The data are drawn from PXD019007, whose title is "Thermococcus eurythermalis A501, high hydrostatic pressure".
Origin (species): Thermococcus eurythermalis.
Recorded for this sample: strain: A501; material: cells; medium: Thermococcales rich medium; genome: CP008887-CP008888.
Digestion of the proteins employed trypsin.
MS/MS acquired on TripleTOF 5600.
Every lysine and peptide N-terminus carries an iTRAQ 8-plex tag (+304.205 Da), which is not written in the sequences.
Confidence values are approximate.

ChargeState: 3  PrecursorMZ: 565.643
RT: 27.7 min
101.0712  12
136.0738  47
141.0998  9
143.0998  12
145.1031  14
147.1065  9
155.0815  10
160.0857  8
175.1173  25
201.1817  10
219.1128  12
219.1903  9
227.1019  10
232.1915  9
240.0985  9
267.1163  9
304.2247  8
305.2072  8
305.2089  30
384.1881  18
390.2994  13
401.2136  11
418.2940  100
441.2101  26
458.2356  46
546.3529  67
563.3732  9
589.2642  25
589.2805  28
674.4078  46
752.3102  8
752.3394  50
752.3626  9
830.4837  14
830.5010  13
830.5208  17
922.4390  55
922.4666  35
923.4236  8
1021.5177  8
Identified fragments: 175.1173 y1; 401.2136 y3; 458.2356 y4; 589.2805 y5; 752.3394 y6; 922.4390 y8; 1021.5177 y9; 418.2940 b1; 546.3529 b2; 674.4078 b3; 830.5010 b5; 384.1881 y3-NH3; 441.2101 y4-NH3; 390.2994 a1; 155.0815 int GP; 227.1019 int PE; 101.0712 imm(Q); 136.0738 imm(Y); 305.2089 whole tag
Top candidate: IQQVGIYMGPER
Conf.: 0.99
Close rivals: nothing close
Mods: only the fixed ones
Calculated monoisotopic mass: 1693.9128 Da
Explained intensity: 71%
Bonds covered: 10 of 11
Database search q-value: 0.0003
From protein: Elongation factor 2 (fusA, A0A097QW53)
Location: 335-346
Order taken from the database: P10-E11